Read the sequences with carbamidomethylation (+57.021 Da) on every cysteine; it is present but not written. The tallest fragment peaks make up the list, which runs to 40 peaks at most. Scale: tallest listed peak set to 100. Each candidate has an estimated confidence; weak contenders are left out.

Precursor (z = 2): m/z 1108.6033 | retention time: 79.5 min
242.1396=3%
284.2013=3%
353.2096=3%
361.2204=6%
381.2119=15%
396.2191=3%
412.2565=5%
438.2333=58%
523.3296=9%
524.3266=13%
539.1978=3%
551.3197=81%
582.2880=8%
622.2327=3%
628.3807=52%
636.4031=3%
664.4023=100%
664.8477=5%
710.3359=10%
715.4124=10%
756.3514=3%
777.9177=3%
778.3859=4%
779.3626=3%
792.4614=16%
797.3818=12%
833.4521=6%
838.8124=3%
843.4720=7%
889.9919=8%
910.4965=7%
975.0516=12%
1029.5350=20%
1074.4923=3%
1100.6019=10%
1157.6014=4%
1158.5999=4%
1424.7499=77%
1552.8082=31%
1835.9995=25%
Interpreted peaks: 361.2204 is y3+ +SVR, 628.3807 is y6+ +PGL, 715.4124 is y7+ +S, 843.4720 is y8+ +Q, 1029.5350 is y10+ +GE, 1157.6014 is y11+ +Q, 1424.7499 is y14+ +PGL, 1552.8082 is y15+ +Q, 833.4521 is y16++ +I, 889.9919 is y17++ +L, 1835.9995 is y18+ +G, 975.0516 is y19++ +I, 381.2119 is b4+, 438.2333 is b5+ +G, 551.3197 is b6+ +L, 664.4023 is b7+ +I, 792.4614 is b8+ +Q, 412.2565 is GLIQ internal, 582.2880 is PGLQGE internal, 1158.5999 is y11+ M+1
Match: [Gln->pyro-Glu]-QGVIGLIQPGLQGEQSPGLSVR (confident)
Mods: cyclisation to pyroglutamate on the N-terminus
Calculated monoisotopic mass: 2215.1961 Da
Share of listed intensity explained: 83%
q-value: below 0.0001
Neutral mass: 2215.192 Da
Order taken from the database: Q1-V3, P9-L11, G13-E14, P17-L19, S20-R22

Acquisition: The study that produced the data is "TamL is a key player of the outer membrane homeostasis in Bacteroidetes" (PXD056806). Sample source (organism): Flavobacterium johnsoniae. The sample: medium: CYE medium. Digestion protease: trypsin. The instrument used was timsTOF Pro.